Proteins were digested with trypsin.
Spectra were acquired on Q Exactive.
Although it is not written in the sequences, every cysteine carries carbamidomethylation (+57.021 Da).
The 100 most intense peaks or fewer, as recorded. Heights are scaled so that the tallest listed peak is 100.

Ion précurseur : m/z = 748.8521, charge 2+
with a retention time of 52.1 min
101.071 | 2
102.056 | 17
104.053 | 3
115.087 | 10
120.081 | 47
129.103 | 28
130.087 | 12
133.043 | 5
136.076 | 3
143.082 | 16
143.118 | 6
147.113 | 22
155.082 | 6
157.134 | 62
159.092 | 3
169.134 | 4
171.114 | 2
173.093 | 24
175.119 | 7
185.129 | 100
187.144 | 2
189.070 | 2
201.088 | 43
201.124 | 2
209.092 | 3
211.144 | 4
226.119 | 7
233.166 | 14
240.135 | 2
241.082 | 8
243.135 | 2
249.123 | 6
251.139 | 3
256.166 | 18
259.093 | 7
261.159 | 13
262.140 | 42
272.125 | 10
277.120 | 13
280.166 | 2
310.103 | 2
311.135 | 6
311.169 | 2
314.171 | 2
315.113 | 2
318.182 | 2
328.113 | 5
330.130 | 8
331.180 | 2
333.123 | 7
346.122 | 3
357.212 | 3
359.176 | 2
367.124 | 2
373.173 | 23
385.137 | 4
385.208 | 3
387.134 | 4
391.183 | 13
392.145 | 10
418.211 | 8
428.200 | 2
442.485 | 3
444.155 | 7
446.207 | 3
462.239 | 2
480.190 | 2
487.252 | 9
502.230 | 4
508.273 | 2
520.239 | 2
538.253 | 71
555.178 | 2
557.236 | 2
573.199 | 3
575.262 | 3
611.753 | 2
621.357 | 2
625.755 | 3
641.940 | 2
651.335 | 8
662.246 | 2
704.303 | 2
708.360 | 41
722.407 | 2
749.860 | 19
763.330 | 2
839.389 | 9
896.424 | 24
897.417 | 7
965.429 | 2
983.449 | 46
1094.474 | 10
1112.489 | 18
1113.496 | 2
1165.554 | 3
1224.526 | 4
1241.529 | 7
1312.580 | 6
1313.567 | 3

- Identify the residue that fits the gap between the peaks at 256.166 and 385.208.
  The residue matching the gap of 129.042 is glutamate (E), residue mass 129.043.

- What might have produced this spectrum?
  LAAEESGMGIFEDK - confident, 99%

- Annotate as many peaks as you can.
  Imm-E at 102.056 | Imm-M at 104.053 | AA-CO internal at 115.087 | Imm-F at 120.081 | y(1)-H2O at 129.103 | y(1)-NH3 at 130.087 | AA internal at 143.082 | GI-CO internal at 143.118 | y(1) at 147.113 | a(2) at 157.134 | GI internal at 171.114 | AE-CO internal at 173.093 | b(2) at 185.129 | GM internal at 189.070 | AE internal at 201.088 | IF-CO internal at 233.166 | EE-H2O internal at 241.082 | FE-CO internal at 249.123 | b(3) at 256.166 | EE internal at 259.093 | IF internal at 261.159 | y(2) at 262.140 | AAE internal at 272.125 | FE internal at 277.120 | GIF internal at 318.182 | EES-H2O internal at 328.113 | AEE internal at 330.130 | SGMG internal at 333.123 | EES internal at 346.122 | a(4) at 357.212 | GMGI internal at 359.176 | y(3)-H2O at 373.173 | b(4) at 385.208 | y(3) at 391.183 | FED internal at 392.145 | y(4)-H2O at 520.239 | y(4) at 538.253 | y(5) at 651.335 | y(6) at 708.360 | y(7) at 839.389 | y(8) at 896.424 | y(9)-H2O at 965.429 | y(9) at 983.449 | y(10)-H2O at 1094.474 | y(10) at 1112.489 | y(10) isotope at 1113.496 | y(11)-NH3 at 1224.526 | y(11) at 1241.529 | y(12) at 1312.580

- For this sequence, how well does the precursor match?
  Computed m/z 748.8505, giving +2.1 ppm error.

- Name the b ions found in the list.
  b2, b3 and b4.